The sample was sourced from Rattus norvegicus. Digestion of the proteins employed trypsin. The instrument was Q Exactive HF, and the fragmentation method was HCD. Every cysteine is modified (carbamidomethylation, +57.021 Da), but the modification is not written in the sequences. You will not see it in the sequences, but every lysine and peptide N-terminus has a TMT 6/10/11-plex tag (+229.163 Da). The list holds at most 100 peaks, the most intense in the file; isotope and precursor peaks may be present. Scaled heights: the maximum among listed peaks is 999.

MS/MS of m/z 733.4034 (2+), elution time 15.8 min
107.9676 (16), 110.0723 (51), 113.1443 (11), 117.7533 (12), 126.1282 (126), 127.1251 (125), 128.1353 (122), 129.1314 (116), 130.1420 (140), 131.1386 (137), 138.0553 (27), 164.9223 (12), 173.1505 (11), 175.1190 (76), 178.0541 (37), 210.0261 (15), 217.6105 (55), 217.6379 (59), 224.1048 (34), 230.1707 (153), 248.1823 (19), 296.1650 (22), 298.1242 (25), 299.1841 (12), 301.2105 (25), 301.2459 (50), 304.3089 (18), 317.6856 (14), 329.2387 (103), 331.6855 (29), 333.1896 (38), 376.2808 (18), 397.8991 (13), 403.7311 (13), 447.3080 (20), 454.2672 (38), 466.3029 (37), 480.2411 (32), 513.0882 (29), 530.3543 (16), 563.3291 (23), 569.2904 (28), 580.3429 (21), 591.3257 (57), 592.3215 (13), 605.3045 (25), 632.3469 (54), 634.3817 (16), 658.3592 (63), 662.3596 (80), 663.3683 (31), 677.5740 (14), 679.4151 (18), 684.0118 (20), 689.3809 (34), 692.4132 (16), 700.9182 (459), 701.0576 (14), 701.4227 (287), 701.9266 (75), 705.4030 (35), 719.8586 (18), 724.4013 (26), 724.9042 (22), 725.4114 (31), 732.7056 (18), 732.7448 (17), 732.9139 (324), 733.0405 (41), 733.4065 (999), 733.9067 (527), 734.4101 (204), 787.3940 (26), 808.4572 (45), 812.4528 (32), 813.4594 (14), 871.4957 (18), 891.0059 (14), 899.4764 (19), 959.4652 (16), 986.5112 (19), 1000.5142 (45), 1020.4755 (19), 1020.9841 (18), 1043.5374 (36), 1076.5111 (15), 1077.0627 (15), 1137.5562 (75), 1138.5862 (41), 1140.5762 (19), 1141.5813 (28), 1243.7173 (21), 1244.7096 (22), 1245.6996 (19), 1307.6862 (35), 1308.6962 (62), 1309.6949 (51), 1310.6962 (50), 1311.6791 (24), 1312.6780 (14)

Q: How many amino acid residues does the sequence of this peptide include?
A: Its length is 11 residues.

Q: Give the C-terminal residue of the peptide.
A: Residue: arginine (R).

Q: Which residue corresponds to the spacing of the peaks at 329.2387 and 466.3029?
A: Peak-to-peak difference 137.0642; matches histidine (H), residue mass 137.0589.

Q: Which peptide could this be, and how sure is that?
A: VHNVEPVESAR (confident)

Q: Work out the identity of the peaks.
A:
m/z 110.0723: H immonium
m/z 126.1282: reporter
m/z 127.1251: reporter
m/z 128.1353: reporter
m/z 129.1314: reporter
m/z 130.1420: reporter
m/z 131.1386: reporter
m/z 175.1190: y1
m/z 230.1707: tag ion
m/z 301.2459: a1
m/z 329.2387: b1
m/z 333.1896: y3
m/z 466.3029: b2
m/z 569.2904: y10 2+
m/z 580.3429: b3
m/z 658.3592: y6
m/z 679.4151: b4
m/z 724.4013: prec-H2O 2+
m/z 724.9042: prec-H2O 2+ isotope
m/z 725.4114: prec-H2O 2+ 2nd isotope
m/z 733.4065: prec 2+
m/z 733.9067: prec 2+ isotope
m/z 734.4101: prec 2+ 2nd isotope
m/z 787.3940: y7
m/z 808.4572: b5
m/z 1000.5142: y9
m/z 1137.5562: y10